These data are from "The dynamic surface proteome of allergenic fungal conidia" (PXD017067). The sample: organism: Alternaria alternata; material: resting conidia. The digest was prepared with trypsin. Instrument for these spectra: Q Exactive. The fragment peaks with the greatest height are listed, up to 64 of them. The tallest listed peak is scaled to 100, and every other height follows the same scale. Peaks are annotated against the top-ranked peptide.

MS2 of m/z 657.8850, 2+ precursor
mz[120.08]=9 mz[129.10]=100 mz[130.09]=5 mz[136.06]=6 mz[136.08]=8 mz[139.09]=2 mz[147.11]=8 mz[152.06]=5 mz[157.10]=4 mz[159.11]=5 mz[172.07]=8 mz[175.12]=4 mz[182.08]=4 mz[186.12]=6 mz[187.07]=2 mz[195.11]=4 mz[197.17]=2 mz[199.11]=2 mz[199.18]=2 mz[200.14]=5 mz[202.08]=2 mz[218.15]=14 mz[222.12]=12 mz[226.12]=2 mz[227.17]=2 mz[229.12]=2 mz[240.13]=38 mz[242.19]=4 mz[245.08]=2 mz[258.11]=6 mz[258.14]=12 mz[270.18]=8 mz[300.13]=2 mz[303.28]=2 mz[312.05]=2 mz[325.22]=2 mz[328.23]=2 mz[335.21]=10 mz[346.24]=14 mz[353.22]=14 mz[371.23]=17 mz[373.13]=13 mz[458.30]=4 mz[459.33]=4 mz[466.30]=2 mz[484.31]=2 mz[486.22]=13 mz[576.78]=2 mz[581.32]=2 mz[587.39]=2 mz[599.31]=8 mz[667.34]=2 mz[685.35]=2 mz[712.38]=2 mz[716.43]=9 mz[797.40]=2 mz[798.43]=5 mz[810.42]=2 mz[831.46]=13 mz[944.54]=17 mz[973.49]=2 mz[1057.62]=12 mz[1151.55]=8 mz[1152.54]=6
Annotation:
y1-H2O	129.10
y1-NH3	130.09
y1	147.11
y2-H2O	200.14
y2	218.15
b2-H2O	240.13
b2	258.14
y3-H2O	328.23
y3	346.24
b3-H2O	353.22
b3	371.23
DEQ internal	373.13
y4	459.33
b4-H2O	466.30
b4	484.31
LDEQ internal	486.22
y5	587.39
y6	716.43
y7	831.46
y8	944.54
y9	1057.62
Top candidate: EKLLDEQIKAK
Certainty: 99%
Modifications: none; Monoisotopic mass: 1313.7555 Da; Precursor mass error: -0.0 ppm; Cleavages seen: 9 of 10; Order taken from the database: E1-K2